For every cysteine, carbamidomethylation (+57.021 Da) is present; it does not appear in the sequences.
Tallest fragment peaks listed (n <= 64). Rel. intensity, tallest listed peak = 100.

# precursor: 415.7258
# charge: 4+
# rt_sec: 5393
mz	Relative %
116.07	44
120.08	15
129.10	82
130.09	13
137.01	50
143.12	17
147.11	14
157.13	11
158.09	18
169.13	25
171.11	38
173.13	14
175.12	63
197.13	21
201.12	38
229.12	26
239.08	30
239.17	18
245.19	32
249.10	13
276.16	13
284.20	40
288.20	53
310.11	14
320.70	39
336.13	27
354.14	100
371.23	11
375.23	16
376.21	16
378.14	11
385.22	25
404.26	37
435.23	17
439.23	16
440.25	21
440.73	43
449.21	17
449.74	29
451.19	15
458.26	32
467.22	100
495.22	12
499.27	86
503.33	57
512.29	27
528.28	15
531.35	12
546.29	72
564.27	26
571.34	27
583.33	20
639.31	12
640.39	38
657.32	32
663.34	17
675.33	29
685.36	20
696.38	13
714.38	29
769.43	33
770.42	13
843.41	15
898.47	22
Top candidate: DTHIPVVEEHVTGKV
Confidence in the match: good
Formula: C73H118N20O24; Monoisotopic mass: 1658.8628 Da; Matched intensity: 37%; Backbone bonds with an ion: 9 of 14; Neutral mass: 1658.874 Da; Peptide ends: one end was not made by the enzyme; Residues the ladder does not order: D1-H3, T12-V15
Matched peaks:
mz,ion
320.70,y(6)(2+)
336.13,b(3)-H2O
354.14,b(3)
376.21,y(7)-H2O(2+)
385.22,y(7)(2+)
404.26,y(4)
440.73,y(8)-H2O(2+)
449.21,b(4)-H2O
449.74,y(8)(2+)
467.22,b(4)
499.27,y(9)(2+)
503.33,y(5)
564.27,b(5)
640.39,y(6)
663.34,b(6)
769.43,y(7)
898.47,y(8)

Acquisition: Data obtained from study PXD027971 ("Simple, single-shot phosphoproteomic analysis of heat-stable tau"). Species in the dataset: Macaca mulatta and Rattus norvegicus. Conditions of this sample: material: dorsolateral prefrontal cortex; time: 28.6 years of age; age group: aged; extract: heat-stable fraction, total lysate (unenriched). Digestion was done with trypsin. These spectra were measured on Q Exactive.